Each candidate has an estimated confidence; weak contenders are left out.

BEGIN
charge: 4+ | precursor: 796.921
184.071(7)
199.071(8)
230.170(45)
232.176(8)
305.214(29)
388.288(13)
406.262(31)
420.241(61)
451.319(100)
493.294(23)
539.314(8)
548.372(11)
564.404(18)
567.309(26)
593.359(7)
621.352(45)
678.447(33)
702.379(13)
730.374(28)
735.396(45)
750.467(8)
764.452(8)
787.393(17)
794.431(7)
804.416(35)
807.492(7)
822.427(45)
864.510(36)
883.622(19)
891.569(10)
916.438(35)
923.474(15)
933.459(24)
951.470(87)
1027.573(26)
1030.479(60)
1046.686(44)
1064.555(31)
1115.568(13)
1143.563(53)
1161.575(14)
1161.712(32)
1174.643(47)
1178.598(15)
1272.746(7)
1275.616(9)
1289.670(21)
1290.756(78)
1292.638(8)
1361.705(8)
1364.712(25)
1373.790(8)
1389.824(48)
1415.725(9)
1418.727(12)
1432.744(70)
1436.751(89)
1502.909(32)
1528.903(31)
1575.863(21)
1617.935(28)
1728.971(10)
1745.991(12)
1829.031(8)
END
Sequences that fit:
  [TMTpro]-TSQNSELNNM[Oxidation]QDLVEDYK[TMTpro]K[TMTpro], probability 99%
Monoisotopic mass: 3183.6539 Da
Intensity explained: 50%
Backbone bonds with an ion: 18 of 18
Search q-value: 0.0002
Protein: Keratin, type II cytoskeletal 2 epidermal (KRT2, P35908)
Protein positions: 248-266
Protein's organism: Homo sapiens
Order not shown by the fragments: none
Matched peaks: 451.32 [y1], 951.47 [b6], 1290.76 [y5], 1389.82 [y6], 621.35 [b3], 735.40 [b4], 822.43 [b5], 1046.69 [y3], 804.42 [b5-H2O], 1161.71 [y4], 1502.91 [y7], 406.26 [b1], 1064.56 [b7], 305.21 [cleaved tag], 1617.94 [y8], 933.46 [b6-H2O], 493.29 [b2], 883.62 [y2], 1178.60 [b8], 923.47 [a6], 1161.58 [b8-NH3], 1745.99 [y9], 1728.97 [y9-NH3], 1275.62 [b9-NH3], 1292.64 [b9], 1829.03 [y10-CH4SO], 794.43 [a5], 1272.75 [y5-H2O], 593.36 [a3]

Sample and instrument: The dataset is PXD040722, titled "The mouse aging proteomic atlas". Species of origin: Mus musculus. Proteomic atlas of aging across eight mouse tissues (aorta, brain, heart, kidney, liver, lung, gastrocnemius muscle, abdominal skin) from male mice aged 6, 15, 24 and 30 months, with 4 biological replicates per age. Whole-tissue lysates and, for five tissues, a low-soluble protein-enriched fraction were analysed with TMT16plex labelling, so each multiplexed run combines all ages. Digestion was done with trypsin. Instrument for these spectra: Orbitrap Fusion Lumos.